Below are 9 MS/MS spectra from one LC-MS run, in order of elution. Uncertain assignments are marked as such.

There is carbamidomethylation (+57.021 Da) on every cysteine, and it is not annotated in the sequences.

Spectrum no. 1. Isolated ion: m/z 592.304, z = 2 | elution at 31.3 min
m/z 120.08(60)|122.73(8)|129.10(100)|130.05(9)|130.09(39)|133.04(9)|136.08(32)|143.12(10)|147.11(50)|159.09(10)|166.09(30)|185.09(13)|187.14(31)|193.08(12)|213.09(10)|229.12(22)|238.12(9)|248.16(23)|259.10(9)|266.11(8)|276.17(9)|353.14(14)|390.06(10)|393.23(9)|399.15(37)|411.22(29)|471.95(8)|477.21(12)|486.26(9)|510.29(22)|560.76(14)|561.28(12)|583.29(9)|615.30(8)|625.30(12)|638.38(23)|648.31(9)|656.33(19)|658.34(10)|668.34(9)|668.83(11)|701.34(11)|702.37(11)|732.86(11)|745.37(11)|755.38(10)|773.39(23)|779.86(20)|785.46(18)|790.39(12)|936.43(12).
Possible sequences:
* ET(-18.01)ADFKVYTK, 0.65
* E(-18.01)TADFKVYTK, 0.25
Too few site-determining ions to place the modification firmly.
Ion assignments for the leading candidate:
- 120.08: immonium F
- 129.10: y1-18
- 130.09: y1-17
- 136.08: immonium Y
- 147.11: y1
- 185.09: a2
- 213.09: b2
- 248.16: y2
- 266.11: b3-18
- 276.17: internal-FK
- 393.23: y6^2
- 399.15: b4
- 411.22: y3
- 486.26: y8^2
- 510.29: y4
- 583.29: precursor-18^2
- 638.38: y5
- 755.38: b7-18
- 773.39: b7
- 785.46: y6
- 936.43: b8

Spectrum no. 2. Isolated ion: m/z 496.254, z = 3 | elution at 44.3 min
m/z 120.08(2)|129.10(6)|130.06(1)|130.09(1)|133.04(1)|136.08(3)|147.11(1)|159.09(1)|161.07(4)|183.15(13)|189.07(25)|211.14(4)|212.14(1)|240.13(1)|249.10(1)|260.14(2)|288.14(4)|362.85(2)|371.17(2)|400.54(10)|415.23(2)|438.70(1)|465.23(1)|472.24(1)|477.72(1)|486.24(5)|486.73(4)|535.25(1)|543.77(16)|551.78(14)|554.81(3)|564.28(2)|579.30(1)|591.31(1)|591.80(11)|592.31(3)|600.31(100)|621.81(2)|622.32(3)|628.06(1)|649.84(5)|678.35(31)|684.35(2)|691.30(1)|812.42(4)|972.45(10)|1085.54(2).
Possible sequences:
* MGVPICGACRRPI, 0.90
Ion assignments:
- 133.04: immonium C(cam)
- 161.07: a2
- 189.07: b2
- 211.14: y2-18
- 260.14: a3
- 288.14: b3
- 371.17: internal-PIC
- 400.54: y10^3
- 415.23: y7^2
- 486.73: y8-17^2
- 551.78: y9^2
- 591.80: y10-17^2
- 600.31: y10^2
- 649.84: y11^2
- 678.35: y12^2
- 684.35: y5-17
- 812.42: y7-17
- 972.45: y8-17
- 1085.54: y9-17

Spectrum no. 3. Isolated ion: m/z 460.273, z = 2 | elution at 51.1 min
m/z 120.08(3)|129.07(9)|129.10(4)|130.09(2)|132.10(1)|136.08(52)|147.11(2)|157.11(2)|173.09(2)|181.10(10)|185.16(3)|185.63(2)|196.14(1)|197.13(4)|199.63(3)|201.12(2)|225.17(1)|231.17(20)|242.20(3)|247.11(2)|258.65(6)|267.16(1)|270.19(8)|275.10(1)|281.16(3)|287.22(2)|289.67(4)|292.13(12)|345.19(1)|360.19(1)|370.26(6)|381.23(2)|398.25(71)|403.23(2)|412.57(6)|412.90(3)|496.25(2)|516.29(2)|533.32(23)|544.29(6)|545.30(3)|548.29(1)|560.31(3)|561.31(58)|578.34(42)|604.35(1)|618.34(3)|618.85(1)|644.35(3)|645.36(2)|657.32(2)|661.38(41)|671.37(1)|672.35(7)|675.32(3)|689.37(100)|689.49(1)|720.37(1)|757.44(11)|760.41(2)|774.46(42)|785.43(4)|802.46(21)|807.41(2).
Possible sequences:
* RIQYQLV, 0.95
Ion assignments:
- 136.08: immonium Y
- 231.17: y2
- 242.20: a2
- 270.19: b2
- 281.16: b4^2
- 292.13: internal-QY
- 345.19: b5^2
- 370.26: a3
- 381.23: b3-17
- 398.25: b3
- 533.32: a4
- 544.29: b4-17
- 561.31: b4
- 661.38: a5
- 672.35: b5-17
- 689.37: b5
- 774.46: a6
- 785.43: b6-17
- 802.46: b6

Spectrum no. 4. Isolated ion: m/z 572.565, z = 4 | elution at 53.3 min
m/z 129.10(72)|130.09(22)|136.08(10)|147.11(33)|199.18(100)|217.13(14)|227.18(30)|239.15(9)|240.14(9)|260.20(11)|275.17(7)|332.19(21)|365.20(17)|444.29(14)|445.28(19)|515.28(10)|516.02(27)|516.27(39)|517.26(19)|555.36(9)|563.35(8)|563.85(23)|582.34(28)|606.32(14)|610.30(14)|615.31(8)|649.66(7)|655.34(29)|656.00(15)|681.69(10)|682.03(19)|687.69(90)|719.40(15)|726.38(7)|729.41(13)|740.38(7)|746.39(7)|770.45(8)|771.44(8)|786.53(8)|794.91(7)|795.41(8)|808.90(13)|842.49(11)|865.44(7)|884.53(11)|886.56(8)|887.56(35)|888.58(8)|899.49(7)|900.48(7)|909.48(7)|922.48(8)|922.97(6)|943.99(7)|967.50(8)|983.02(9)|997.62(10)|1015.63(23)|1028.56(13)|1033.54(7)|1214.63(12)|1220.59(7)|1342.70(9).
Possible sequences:
* IIPFNRLTIGEGQ(+0.98)QHHLGGAK, 0.55
* IIPFNRLTIGEGQQ(+0.98)HHLGGAK, 0.40
Too few site-determining ions to place the modification firmly.
Ion assignments for the leading candidate:
- 129.10: y1-18
- 130.09: y1-17
- 147.11: y1
- 199.18: a2
- 227.18: b2
- 275.17: y3
- 332.19: y4
- 445.28: y5
- 516.02: y19^4
- 516.27: y15^3
- 517.26: y10^2
- 563.35: b10^2
- 582.34: y6
- 606.32: y17^3
- 610.30: y12^2
- 655.34: y18^3
- 687.69: y19^3
- 719.40: y7
- 729.41: internal-PFNRLT

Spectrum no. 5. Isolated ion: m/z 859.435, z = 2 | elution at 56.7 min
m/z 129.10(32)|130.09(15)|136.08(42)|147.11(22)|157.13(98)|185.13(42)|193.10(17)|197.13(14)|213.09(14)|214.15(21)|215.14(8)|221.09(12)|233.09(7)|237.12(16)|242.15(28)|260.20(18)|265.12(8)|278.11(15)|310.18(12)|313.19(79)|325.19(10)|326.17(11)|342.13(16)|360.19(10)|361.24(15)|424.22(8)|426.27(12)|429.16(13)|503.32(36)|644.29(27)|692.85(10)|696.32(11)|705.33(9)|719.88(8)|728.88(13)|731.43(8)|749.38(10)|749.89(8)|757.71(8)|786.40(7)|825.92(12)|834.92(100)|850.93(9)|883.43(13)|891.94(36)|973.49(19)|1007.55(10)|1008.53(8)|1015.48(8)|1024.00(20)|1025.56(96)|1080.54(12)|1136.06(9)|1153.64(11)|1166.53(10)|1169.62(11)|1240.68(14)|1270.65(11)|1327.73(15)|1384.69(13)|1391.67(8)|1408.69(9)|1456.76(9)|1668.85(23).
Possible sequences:
* GYLNTGYQRQLNYK, 0.90
Ion assignments:
- 129.10: y1-18
- 130.09: y1-17
- 136.08: immonium Y
- 147.11: y1
- 193.10: a2
- 221.09: b2
- 310.18: y2
- 424.22: y3
- 692.85: y11^2
- 850.93: precursor-17^2
- 1270.65: y10
- 1384.69: y11
- 1391.67: b12-17
- 1408.69: b12

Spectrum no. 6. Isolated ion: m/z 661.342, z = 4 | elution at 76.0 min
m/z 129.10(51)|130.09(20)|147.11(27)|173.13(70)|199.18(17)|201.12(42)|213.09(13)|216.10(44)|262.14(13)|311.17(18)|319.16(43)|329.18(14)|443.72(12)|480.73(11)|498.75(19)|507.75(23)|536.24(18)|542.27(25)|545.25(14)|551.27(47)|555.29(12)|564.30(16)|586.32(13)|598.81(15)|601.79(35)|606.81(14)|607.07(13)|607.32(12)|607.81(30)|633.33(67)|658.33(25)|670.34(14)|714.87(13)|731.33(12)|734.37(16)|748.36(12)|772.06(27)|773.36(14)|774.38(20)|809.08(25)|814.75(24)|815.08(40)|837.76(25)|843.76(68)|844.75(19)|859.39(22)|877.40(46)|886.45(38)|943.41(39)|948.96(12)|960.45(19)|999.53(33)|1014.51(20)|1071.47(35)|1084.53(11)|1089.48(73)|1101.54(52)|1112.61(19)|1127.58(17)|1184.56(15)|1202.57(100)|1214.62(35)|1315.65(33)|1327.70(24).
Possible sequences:
* MATLKDQLIYNLLKEEQTPQNK plus an aluminium ion in place of three protons (+23.958 Da), site not determined, 0.30
Ion assignments:
- 129.10: y1-18
- 130.09: y1-17
- 147.11: y1
- 542.27: y9-18^2
- 551.27: y9^2
- 598.81: y10-18^2
- 607.81: y10^2
- 658.33: b11^2
- 714.87: b12^2
- 837.76: y21^3
- 1084.53: y9-17
- 1101.54: y9
- 1127.58: b19^2
- 1184.56: b10-17
- 1214.62: y10
- 1315.65: b11
- 1327.70: y11

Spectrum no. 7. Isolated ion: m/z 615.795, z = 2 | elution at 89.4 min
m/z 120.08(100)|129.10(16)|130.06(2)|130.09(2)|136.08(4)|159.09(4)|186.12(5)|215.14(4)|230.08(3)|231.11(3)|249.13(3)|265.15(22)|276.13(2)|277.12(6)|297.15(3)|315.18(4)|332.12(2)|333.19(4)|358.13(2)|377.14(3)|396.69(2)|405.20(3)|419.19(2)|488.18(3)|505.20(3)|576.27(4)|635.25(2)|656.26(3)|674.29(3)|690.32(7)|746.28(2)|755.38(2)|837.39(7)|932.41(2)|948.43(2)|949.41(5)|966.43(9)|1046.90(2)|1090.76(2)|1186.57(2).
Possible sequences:
* GKFQDNFEFV, 0.99
Ion assignments:
- 120.08: immonium F
- 186.12: b2
- 230.08: internal-DN
- 249.13: internal-FE-28
- 265.15: y2
- 276.13: internal-FQ
- 277.12: internal-FE
- 315.18: b3-18
- 333.19: b3
- 358.13: internal-QDN
- 377.14: internal-DNF
- 419.19: b7^2
- 505.20: internal-FQDN
- 576.27: b5
- 690.32: b6
- 837.39: b7
- 948.43: b8-18
- 949.41: b8-17
- 966.43: b8

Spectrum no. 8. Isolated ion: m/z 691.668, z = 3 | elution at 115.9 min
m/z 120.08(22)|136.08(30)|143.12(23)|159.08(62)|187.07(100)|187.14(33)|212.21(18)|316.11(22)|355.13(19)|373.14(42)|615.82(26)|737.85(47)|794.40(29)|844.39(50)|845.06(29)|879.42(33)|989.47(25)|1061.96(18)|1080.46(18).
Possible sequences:
* DAEGILEDLQSYRGAGHEI, 0.90
Ion assignments:
- 136.08: immonium Y
- 159.08: a2
- 187.07: b2
- 316.11: b3
- 355.13: b4-18
- 373.14: b4
- 615.82: y11^2
- 737.85: y13^2
- 794.40: y14^2
- 989.47: y9

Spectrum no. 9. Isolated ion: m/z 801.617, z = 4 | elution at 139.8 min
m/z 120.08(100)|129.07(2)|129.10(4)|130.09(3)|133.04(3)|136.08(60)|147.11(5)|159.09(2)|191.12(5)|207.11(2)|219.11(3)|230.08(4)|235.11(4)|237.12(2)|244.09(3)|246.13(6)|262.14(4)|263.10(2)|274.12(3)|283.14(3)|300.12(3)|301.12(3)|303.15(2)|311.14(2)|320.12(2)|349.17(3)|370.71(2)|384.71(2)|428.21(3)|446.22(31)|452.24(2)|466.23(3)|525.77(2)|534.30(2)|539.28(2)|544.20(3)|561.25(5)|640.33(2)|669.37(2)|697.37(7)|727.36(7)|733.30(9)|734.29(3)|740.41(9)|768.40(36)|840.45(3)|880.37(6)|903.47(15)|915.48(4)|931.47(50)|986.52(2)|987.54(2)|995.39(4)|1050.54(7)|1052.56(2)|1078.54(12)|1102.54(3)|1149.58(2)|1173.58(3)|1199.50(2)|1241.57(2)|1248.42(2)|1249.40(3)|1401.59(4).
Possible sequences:
* CILDERFGSYCPTTCGIADFLSTYQTK, 0.90
Ion assignments:
- 120.08: immonium F
- 129.10: y1-18
- 130.09: y1-17
- 133.04: a1
- 136.08: immonium Y
- 147.11: y1
- 235.11: internal-DF-28
- 246.13: a2
- 263.10: internal-DF
- 274.12: b2
- 539.28: y4
- 640.33: y5
- 727.36: y6
- 840.45: y7
- 1102.54: y9
- 1173.58: y10
- 1241.57: b10
- 1401.59: b11

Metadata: Species of origin: Homo sapiens. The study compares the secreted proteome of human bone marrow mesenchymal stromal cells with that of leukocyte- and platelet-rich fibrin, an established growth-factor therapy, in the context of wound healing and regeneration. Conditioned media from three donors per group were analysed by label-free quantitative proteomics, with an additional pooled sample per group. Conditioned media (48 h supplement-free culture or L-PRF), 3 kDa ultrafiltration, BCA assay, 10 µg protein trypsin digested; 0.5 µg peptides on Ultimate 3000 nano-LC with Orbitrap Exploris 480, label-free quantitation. Recorded for this sample: material: L-PRF conditioned medium; extract: conditioned medium, 3 kDa ultrafiltration. Protein cleavage by trypsin. The spectra were recorded with HCD fragmentation.